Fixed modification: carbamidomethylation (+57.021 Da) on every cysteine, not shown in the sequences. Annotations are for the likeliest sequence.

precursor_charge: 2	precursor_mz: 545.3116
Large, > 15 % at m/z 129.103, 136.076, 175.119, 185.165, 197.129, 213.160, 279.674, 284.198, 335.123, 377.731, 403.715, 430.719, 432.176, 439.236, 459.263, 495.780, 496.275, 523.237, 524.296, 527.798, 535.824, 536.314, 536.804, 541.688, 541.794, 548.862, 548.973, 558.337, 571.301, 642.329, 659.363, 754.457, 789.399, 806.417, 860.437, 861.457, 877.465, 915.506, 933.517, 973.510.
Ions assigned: y1 = 175.12; y7-NH3 = 860.44; precursor-NH3 2+ = 536.80; b2 = 213.16; a2 = 185.17; b8 = 915.51; y7 2+ = 439.24; y8 2+ = 495.78; b3 = 284.20; y6-NH3 = 789.40; y5-NH3 = 642.33; y7 = 877.47; y6 2+ = 403.72; y7-NH3 2+ = 430.72; y4-NH3 = 571.30; y5 = 659.36
Interpretation: VLAFAQRER
Match probability: 99%
Precursor error: -0.4 ppm; Cleavages seen: 5 of 8

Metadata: Sample details: run type: standard. The data were collected using HCD fragmentation. The peptides are synthetic standards.